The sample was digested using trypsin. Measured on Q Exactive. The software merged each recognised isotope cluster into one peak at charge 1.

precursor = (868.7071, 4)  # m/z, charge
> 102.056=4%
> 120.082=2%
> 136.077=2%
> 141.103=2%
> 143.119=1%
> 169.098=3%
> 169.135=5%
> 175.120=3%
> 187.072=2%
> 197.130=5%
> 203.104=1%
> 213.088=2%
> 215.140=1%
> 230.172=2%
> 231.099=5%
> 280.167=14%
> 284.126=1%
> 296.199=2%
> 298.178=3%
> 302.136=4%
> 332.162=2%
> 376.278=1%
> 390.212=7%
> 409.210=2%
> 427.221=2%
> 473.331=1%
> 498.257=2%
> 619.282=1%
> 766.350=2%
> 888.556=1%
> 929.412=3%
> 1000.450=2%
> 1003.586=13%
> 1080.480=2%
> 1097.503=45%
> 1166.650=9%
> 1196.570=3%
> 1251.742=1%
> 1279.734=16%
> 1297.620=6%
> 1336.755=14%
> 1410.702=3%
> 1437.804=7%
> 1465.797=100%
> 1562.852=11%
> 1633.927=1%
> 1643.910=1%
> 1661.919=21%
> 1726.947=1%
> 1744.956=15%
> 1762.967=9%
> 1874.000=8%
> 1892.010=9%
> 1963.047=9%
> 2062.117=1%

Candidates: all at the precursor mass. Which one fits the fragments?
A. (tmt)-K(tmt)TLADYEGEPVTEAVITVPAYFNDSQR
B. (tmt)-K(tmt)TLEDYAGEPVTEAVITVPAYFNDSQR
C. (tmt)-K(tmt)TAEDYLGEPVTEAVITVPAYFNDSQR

(tmt)-K(tmt)TAEDYLGEPVTEAVITVPAYFNDSQR, labeled C.

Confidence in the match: 99%
Annotated peaks: [(1465.797, "b(9)"), (1097.503, "y(9)"), (1661.919, "b(11)"), (1279.734, "b(7)"), (1744.956, "b(12)-H2O"), (1336.755, "b(8)"), (280.167, "internal PVT-H2O"), (1003.586, "b(5)"), (1562.852, "b(10)"), (1963.047, "b(14)"), (1762.967, "b(12)"), (1892.010, "b(13)"), (1166.650, "b(6)"), (1874.000, "b(13)-H2O"), (1437.804, "a(9)"), (390.212, "y(3)"), (1297.620, "y(11)"), (169.135, "internal PV-CO"), (197.130, "internal PV"), (231.099, "internal TE"), (102.056, "E immonium"), (302.136, "internal TAE"), (1196.570, "y(10)"), (169.098, "internal PA"), (298.178, "internal PVT"), (929.412, "y(7)"), (175.120, "y(1)"), (1410.702, "y(12)"), (1080.480, "y(9)-NH3"), (498.257, "internal PVTEA"), (230.172, "whole tag"), (141.103, "internal PA-CO"), (1000.450, "y(8)"), (427.221, "internal EPVT"), (213.088, "internal TE-H2O"), (136.077, "Y immonium"), (766.350, "y(6)"), (120.082, "F immonium"), (332.162, "internal PAY"), (187.072, "internal GE"), (2062.117, "b(15)"), (1633.927, "a(11)"), (284.126, "internal GEP"), (1251.742, "a(7)"), (888.556, "b(4)"), (1643.910, "b(11)-H2O"), (619.282, "y(5)"), (203.104, "internal TE-CO"), (215.140, "internal IT")]